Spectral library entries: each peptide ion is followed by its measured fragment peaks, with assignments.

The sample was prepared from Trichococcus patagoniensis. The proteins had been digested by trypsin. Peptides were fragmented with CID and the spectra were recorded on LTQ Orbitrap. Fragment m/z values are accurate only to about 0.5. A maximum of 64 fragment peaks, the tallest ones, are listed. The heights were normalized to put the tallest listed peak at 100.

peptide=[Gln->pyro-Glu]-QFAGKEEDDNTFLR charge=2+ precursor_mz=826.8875
288.11 2 y2
387.03 3 b4
403.73 3
435.37 4
515.10 3 b5
535.93 6
598.59 3
626.13 9 b6-18
627.43 2
630.30 3
633.77 17 y10^2
644.20 14 b6
645.09 4 b6 isotope
649.61 5
650.25 48 y5
651.28 11 y5 isotope
653.51 3
662.33 33 y11^2
697.80 23 y12^2
699.39 2
726.75 4
745.21 4 a7
747.36 4
762.09 3
763.13 3
765.32 48 y6
766.42 5 y6 isotope
773.09 17 b7
782.08 2
800.72 3
805.43 2
809.06 12
809.89 2
811.89 2
817.99 52 parent-18^2
869.80 4
880.23 27 y7
881.33 6 y7 isotope
888.15 35 b8
889.31 7 b8 isotope
985.58 4
991.30 5 y8-18
1003.10 37 b9
1004.19 5 b9 isotope
1009.34 56 y8
1010.24 15 y8 isotope
1117.21 4 b10
1120.28 8 y9-18
1121.31 9 y9-17
1137.77 8
1138.39 100 y9
1139.51 33 y9 isotope
1149.37 2
1200.20 3 b11-18
1201.17 3 b11-17
1218.45 3 b11
1248.78 2
1266.54 4 y10
1323.51 2 y11
1347.65 3
1365.22 3 b12
1460.66 2
1461.49 2 b13-17
1478.35 6 b13
Confidence: 0.99

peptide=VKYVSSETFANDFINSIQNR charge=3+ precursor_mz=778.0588
289.27 9 y2 or b5^2
417.18 29 y3
530.35 19 y4
531.13 8
617.43 30 y5
646.30 9 y11^2 or b6-18
653.73 11
671.21 20 b12^2
691.63 10
713.38 11 y6-18
714.31 35 y6-17
718.73 8
719.63 19
720.52 13
731.28 100 y6
732.23 15 y6 isotope
736.19 9
738.10 10
745.07 23 b13^2 or y19^3
751.88 22
760.08 19
760.93 15
766.18 23
766.98 36
768.88 17
792.02 16
792.91 17
801.18 38 b14^2
805.47 10
809.06 12
826.97 14
838.19 11
844.25 37 y7
855.08 9
855.85 45
858.33 26 b15^2
859.02 16
879.60 13
883.92 37
892.88 20 b16-18^2
894.11 10
901.90 46 b16^2
913.32 9
920.58 11
921.80 15 y16^2
940.72 17
944.24 11
949.46 34 b17-18^2
950.43 8
958.57 22 b17^2
975.01 8
991.51 11 y8
1013.55 26 b18-18^2 or a9
1022.41 37 b18^2
1035.67 21
1041.30 9 b9
1044.00 23
1079.83 16 b19^2
1112.46 21 b10
1226.18 10
1341.44 13 b12
1360.37 9
1455.52 8
1601.90 9 b14
Confidence: 0.99

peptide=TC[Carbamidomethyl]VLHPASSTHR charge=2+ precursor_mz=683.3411
251.18 1
261.78 5
270.02 3
350.07 1
360.23 2
361.08 6 b3
373.14 1
437.74 3
445.90 2
446.80 6 y8^2
455.76 1
474.02 6 b4
500.46 2
503.19 1
537.54 1
552.81 8 y10^2
565.15 2
566.08 2
583.08 17 a5
587.05 2 y5
593.17 7 b5-18
610.41 3
611.17 42 b5
612.27 4 b5 isotope
618.23 1
630.05 2
632.57 3
633.85 3
637.92 3
642.14 2
643.64 2
650.31 1
651.52 3
652.81 3
653.64 4
656.75 2
658.40 3
661.23 5
664.87 5
665.47 4
666.13 1
667.98 2
669.70 1
674.25 9 parent-18^2
719.47 1
737.37 2
738.23 2
741.83 1
745.93 2
755.29 100 y7
756.41 7 y7 isotope
764.09 2
779.26 2 b7
803.90 1
861.69 1
866.30 2 b8
874.37 2
892.29 36 y8
893.41 4 y8 isotope
1005.49 14 y9
1006.38 3 y9 isotope
1104.50 5 y10
1191.27 8
1192.45 1
Confidence: 0.99